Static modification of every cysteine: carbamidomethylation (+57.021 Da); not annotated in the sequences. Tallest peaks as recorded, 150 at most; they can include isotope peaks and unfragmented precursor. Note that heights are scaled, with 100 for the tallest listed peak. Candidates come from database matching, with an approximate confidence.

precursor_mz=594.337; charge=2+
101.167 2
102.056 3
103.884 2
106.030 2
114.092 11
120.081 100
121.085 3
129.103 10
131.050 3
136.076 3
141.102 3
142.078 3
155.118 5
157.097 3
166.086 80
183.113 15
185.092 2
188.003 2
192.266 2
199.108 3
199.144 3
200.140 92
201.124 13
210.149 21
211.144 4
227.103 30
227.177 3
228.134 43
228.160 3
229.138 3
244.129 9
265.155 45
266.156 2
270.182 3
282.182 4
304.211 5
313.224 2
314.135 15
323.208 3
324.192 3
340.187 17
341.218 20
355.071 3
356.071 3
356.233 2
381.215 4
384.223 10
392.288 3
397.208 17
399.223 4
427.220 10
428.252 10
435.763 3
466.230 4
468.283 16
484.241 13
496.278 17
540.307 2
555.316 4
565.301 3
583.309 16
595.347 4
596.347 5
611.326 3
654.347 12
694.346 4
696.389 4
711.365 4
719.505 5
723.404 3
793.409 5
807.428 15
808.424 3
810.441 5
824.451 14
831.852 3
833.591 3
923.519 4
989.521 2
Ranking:
* NLISPELGVVF (98%)
Species: Homo sapiens; Measured neutral mass: 1186.659 Da; Peptide ends: one end was not made by the enzyme; Residues whose order the peaks leave open: N1-L2, P5-E6, L7-G8
What each peak is: 120.081 -> imm(F); 200.140 -> a2; 166.086 -> y1; 265.155 -> y2; 228.134 -> b2; 227.103 -> internal PE; 341.218 -> b3; 397.208 -> internal PELG; 496.278 -> internal PELGV; 340.187 -> internal PEL; 183.113 -> internal IS-H2O; 807.428 -> b8-NH3; 314.135 -> internal SPE; 824.451 -> b8; 201.124 -> internal IS; 654.347 -> b6; 428.252 -> b4; 129.103 -> internal GV-CO; 427.220 -> internal ISPE; 923.519 -> b9; 399.223 -> internal ELGV; 595.347 -> internal PELGVV; 323.208 -> b3-H2O; 270.182 -> internal LGV; 121.085 -> imm(F) 13C; 808.424 -> b8-NH3 13C; 199.144 -> internal VV; 324.192 -> b3-NH3; 199.108 -> internal PE-CO; 229.138 -> b2 13C; 102.056 -> imm(E); 227.177 -> internal LI; 157.097 -> internal GV; 185.092 -> internal SP; 313.224 -> a3; 266.156 -> y2 13C

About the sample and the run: The sample comes from Homo sapiens. Sample conditions: material: brain microvessels; extract: tryptic peptides (FASP). Digest: trypsin. Mass spectrometer Q Exactive HF, fragmentation HCD.